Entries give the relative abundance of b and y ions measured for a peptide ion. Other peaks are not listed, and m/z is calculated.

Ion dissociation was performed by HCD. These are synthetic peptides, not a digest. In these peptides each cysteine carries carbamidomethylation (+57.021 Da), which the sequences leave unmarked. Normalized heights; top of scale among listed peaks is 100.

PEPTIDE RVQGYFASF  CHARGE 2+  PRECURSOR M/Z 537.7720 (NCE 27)
166.086 / 75.4 y1; 253.118 / 86.9 y2; 256.177 / 2.1 b2; 302.664 / 3.9 b5(2+); 324.155 / 4.9 y3;
376.198 / 7.7 b6(2+); 384.235 / 6.0 b3; 411.716 / 8.5 b7(2+); 441.257 / 4.3 b4; 455.233 / 7.5 b8(2+);
471.224 / 2.4 y4; 604.320 / 43.4 b5; 691.309 / 0.3 y6; 751.389 / 57.6 b6; 819.367 / 0.2 y7;
822.426 / 100.0 b7; 909.458 / 50.8 b8

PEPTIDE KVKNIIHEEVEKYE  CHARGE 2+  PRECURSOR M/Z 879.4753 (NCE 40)
148.060 / 27.7 y1; 228.171 / 72.8 b2; 311.124 / 100.0 y2; 417.271 / 39.4 b7(2+); 439.219 / 69.3 y3;
470.309 / 21.0 b4; 481.793 / 38.3 b8(2+); 546.314 / 69.5 b9(2+); 568.261 / 13.8 y4; 583.393 / 46.7 b5;
595.848 / 17.1 b10(2+); 696.477 / 49.5 b6; 833.536 / 33.8 b7; 925.415 / 7.5 y7; 962.578 / 20.2 b8;
1062.474 / 5.6 y8; 1091.621 / 36.5 b9; 1190.689 / 19.9 b10; 1319.732 / 12.9 b11

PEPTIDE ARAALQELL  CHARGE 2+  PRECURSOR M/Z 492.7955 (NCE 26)
132.102 / 20.0 y1; 242.156 / 0.9 b5(2+); 245.186 / 12.0 y2; 306.185 / 11.1 b6(2+); 370.220 / 2.6 b4;
370.706 / 27.2 b7(2+); 374.229 / 1.5 y3; 427.248 / 3.3 b8(2+); 483.304 / 12.0 b5; 611.362 / 18.5 b6;
740.405 / 100.0 b7; 853.489 / 22.1 b8

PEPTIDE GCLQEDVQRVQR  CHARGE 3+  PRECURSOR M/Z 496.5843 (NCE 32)
175.119 / 8.2 y1; 218.059 / 26.5 b2; 279.677 / 0.6 y4(2+); 303.178 / 1.2 y2; 331.143 / 2.3 b3;
343.706 / 1.4 y5(2+); 393.241 / 21.5 y6(2+); 402.246 / 1.9 y3; 450.754 / 11.3 y7(2+); 459.202 / 0.1 b4;
515.275 / 29.7 y8(2+); 579.305 / 64.6 y9(2+); 635.847 / 100.0 y10(2+); 686.406 / 0.1 y5; 715.862 / 0.2 y11(2+);
785.474 / 0.3 y6; 900.501 / 0.2 y7; 1029.544 / 0.3 y8

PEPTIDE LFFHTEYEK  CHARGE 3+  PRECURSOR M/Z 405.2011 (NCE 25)
147.113 / 16.6 y1; 261.160 / 7.7 b2; 273.147 / 1.1 b4(2+); 276.155 / 4.4 y2; 335.158 / 0.9 y5(2+);
388.192 / 0.4 b6(2+); 403.688 / 71.7 y6(2+); 439.219 / 9.4 y3; 477.222 / 72.5 y7(2+); 534.245 / 1.8 b8(2+);
545.287 / 0.7 b4; 550.756 / 100.0 y8(2+); 568.261 / 7.0 y4; 669.309 / 42.7 y5; 775.377 / 0.9 b6;
806.368 / 31.3 y6; 938.441 / 0.8 b7; 953.436 / 3.2 y7

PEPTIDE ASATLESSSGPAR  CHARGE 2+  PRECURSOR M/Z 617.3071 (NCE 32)
159.076 / 12.9 b2; 175.119 / 6.0 y1; 230.114 / 6.9 b3; 246.156 / 0.6 y2; 287.651 / 0.1 y6(2+);
331.161 / 20.8 b4; 331.167 / 20.8 y7(2+); 343.209 / 7.6 y3; 395.688 / 0.6 y8(2+); 400.230 / 19.8 y4;
444.245 / 4.9 b5; 452.230 / 2.0 y9(2+); 487.262 / 19.8 y5; 502.754 / 1.8 y10(2+); 538.273 / 1.3 y11(2+);
573.288 / 3.3 b6; 574.294 / 29.8 y6; 581.789 / 0.3 y12(2+); 660.320 / 0.6 b7; 661.326 / 82.2 y7;
747.352 / 0.2 b8; 790.369 / 100.0 y8; 834.384 / 0.3 b9; 903.453 / 42.8 y9; 1004.501 / 20.5 y10;
1075.538 / 6.8 y11; 1162.570 / 0.6 y12